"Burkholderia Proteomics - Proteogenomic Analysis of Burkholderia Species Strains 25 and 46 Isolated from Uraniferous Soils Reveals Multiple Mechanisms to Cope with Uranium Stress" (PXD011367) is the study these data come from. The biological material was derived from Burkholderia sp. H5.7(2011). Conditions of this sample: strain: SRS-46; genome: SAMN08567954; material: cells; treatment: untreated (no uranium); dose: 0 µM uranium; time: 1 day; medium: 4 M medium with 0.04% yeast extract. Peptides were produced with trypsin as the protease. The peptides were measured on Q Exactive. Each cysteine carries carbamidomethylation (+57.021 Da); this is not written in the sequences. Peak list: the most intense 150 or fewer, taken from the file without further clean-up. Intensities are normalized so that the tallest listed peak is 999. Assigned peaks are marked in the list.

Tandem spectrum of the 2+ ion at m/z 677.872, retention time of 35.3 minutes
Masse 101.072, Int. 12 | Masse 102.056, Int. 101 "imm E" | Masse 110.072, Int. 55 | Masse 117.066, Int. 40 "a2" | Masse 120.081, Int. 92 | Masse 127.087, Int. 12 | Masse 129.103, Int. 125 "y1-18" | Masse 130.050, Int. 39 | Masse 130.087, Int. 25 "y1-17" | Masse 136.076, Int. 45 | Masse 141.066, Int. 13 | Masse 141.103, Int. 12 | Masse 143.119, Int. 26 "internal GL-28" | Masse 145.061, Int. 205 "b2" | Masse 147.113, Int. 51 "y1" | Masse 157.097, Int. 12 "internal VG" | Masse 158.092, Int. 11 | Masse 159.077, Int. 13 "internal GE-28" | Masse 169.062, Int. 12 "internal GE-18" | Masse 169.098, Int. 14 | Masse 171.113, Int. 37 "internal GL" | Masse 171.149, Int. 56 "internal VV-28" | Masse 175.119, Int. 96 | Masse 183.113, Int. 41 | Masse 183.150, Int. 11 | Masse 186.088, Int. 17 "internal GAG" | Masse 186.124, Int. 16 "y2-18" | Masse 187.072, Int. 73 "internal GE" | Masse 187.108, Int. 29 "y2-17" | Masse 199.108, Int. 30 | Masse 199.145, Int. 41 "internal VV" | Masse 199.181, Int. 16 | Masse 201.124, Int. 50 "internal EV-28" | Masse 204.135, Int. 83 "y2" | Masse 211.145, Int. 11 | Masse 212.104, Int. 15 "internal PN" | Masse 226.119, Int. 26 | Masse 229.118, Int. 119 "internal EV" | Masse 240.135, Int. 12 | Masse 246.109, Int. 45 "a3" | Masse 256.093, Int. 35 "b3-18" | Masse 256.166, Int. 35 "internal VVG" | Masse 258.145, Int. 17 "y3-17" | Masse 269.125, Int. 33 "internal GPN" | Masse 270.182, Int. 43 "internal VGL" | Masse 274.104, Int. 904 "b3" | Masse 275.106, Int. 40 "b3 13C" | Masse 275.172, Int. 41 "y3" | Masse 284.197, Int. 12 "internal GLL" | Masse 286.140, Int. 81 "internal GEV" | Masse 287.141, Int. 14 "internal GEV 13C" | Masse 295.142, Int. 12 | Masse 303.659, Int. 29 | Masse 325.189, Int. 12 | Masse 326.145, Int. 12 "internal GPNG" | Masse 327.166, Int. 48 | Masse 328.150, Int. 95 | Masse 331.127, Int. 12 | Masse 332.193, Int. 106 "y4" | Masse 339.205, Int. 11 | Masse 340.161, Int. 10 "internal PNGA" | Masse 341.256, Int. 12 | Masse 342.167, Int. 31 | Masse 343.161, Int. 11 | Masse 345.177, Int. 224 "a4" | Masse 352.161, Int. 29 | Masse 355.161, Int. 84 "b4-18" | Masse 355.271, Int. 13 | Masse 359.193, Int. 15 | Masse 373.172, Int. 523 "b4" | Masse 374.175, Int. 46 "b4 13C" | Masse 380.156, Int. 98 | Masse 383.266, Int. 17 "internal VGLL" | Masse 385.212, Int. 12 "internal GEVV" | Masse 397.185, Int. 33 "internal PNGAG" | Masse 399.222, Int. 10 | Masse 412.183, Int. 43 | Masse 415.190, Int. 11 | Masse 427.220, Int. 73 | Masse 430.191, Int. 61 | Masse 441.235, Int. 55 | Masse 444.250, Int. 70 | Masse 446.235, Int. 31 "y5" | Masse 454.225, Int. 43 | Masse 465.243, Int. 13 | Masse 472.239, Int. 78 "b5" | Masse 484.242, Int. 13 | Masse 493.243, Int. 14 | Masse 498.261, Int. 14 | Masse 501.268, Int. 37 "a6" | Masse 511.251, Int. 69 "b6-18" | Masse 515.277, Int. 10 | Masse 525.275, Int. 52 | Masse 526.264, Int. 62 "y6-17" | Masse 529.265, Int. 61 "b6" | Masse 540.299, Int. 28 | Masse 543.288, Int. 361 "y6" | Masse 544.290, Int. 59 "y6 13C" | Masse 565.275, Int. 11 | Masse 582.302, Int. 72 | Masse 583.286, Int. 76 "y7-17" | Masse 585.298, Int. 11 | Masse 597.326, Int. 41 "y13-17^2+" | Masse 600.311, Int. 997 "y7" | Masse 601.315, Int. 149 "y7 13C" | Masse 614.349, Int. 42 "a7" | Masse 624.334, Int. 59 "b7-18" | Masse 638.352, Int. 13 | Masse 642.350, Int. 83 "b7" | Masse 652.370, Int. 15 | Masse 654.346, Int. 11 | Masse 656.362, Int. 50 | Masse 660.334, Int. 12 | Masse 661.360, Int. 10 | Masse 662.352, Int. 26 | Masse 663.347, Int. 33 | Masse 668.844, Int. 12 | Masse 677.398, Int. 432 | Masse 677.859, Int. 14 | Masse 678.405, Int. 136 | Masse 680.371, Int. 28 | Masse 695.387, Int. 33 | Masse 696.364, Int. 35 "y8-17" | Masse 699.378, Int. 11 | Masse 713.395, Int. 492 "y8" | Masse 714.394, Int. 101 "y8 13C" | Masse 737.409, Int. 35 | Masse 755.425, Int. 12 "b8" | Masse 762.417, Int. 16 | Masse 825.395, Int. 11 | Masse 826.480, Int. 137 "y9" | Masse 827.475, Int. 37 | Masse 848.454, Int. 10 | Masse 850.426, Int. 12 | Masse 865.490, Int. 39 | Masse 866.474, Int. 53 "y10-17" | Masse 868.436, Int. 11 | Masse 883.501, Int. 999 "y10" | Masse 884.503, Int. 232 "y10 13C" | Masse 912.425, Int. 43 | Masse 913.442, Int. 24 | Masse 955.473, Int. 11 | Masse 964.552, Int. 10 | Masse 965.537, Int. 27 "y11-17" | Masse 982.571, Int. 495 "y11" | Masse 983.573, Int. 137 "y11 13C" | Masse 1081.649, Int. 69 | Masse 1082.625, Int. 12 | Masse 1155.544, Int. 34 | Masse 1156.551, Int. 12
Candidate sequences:
#1 SGEVVGLLGPNGAGK: secure
Theoretical neutral mass: 1353.7252 Da | Intensity explained: 75% | Bonds covered: 13 of 14 | Stretches of unproven order: S1-G2